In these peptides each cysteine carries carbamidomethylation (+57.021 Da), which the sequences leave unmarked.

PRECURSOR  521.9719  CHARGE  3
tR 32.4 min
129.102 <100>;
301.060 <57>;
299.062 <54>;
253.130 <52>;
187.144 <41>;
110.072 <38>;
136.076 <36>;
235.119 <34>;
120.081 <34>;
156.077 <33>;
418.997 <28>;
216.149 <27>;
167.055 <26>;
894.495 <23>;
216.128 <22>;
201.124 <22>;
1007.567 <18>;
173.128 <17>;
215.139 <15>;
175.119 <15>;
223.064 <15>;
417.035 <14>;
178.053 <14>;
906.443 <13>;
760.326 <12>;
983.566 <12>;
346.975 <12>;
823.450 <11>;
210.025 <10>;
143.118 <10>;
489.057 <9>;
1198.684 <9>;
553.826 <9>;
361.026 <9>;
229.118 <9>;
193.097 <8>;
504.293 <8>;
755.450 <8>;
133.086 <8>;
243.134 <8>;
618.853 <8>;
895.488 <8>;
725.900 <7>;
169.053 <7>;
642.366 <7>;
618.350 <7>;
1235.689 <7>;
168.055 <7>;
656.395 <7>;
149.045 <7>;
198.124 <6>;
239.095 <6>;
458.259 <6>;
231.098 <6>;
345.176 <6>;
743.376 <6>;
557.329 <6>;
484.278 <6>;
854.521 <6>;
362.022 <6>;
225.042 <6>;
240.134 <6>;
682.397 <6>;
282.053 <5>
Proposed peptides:
* ISKEVLAGRPLFPH | confident
Elemental formula: C73H118N20O18; Precursor mass error: +0.4 ppm; Matched intensity: 34%; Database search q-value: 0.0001; Protein: Heterogeneous nuclear ribonucleoprotein U (HNRNPU, Q00839); Location: 434-447; Organism: Homo sapiens; Cleavage: one end was not made by the enzyme; Stretches of unproven order: G8-F12
Identified fragments:
110.072: immonium H
120.081: immonium F
156.077: y1
173.128: a2
201.124: b2
235.119: y2-H2O
253.130: y2
345.176: int SKE
458.259: b4
484.278: y13+++
504.293: y9++
553.826: y10++
557.329: b5
618.350: y11++
618.853: y11++ iso1
656.395: b12++
682.397: y12++
823.450: y7
894.495: y8
1007.567: y9
1235.689: y11

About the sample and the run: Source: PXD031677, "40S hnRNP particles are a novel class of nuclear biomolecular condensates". Source species: Homo sapiens. Protease used: trypsin.